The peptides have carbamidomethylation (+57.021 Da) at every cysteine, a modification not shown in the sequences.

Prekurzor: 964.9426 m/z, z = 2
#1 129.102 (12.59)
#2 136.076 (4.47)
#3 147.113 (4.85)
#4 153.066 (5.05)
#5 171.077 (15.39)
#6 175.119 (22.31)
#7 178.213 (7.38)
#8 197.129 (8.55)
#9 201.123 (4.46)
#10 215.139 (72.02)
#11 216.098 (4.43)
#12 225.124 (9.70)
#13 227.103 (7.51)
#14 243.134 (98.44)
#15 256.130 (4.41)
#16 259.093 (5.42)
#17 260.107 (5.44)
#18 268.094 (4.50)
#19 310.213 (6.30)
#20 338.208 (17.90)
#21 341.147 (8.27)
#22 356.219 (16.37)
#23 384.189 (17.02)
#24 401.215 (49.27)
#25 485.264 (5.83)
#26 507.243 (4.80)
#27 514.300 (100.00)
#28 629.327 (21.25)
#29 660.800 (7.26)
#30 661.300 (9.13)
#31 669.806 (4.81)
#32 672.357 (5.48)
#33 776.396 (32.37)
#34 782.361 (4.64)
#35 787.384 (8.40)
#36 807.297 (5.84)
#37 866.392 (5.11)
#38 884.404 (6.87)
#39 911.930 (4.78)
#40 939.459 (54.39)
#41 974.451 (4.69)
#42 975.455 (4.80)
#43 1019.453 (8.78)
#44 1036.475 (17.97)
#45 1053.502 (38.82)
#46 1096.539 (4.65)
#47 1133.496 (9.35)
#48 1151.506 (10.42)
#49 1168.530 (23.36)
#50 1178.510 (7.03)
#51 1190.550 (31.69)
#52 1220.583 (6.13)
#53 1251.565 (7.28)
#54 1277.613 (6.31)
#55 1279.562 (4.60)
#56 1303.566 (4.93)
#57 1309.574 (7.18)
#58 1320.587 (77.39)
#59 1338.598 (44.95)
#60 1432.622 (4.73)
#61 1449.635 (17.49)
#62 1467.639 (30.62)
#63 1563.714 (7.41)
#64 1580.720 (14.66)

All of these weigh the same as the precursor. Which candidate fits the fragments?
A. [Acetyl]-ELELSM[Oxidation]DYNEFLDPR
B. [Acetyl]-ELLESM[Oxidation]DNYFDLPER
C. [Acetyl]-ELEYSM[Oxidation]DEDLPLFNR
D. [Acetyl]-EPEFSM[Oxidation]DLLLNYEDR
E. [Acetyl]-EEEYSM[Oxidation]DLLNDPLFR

Select B ([Acetyl]-ELLESM[Oxidation]DNYFDLPER). b and y ions with a match: 4 for A, 8 for B, 1 for C, 1 for D and 1 for E.

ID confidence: high
Fragment assignments:
* 136.076 = Imm-Y
* 175.119 = y1
* 338.208 = internal LLE-18
* 356.219 = internal LLE
* 384.189 = y3-17
* 401.215 = y3
* 514.300 = y4
* 629.327 = y5
* 776.396 = y6
* 939.459 = y7
* 1036.475 = y8-17
* 1053.502 = y8
* 1151.506 = y9-17
* 1168.530 = y9
* 1251.565 = y10-64
* 1338.598 = y11-64
* 1467.639 = y12-64
* 1580.720 = y13-64